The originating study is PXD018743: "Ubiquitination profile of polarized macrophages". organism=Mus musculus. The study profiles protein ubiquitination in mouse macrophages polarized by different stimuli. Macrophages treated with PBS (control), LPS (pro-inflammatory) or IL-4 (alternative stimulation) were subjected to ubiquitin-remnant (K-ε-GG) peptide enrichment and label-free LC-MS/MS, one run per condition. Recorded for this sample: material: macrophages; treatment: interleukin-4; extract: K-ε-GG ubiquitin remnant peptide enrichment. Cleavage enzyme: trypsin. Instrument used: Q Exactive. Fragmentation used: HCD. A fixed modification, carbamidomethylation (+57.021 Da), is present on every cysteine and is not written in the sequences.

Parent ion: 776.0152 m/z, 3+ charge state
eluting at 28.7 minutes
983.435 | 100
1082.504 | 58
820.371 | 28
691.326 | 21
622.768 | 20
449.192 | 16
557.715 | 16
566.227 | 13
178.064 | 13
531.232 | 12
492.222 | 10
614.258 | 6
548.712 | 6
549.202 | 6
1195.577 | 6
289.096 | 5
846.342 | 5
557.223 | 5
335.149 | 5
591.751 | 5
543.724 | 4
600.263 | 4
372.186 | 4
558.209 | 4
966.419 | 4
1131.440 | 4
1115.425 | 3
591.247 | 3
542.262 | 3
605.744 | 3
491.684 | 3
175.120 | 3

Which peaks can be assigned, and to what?
175.120,y1+
335.149,y2+
449.192,y3+
691.326,y4+
820.371,y5+
983.435,y6+
492.222,y6++
1082.504,y7+
1195.577,y8+
289.096,b2+
531.232,b3+
846.342,b6+
1131.440,b9+
566.227,b9++
622.768,b10++
557.223,b9-H2O++
557.715,b9-NH3++
614.258,b10-NH3++
372.186,internal K[GG]E

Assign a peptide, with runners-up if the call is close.
CQK[GG]EDANGNIVYEK[GG]NCR (90%)

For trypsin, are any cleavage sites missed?
None present.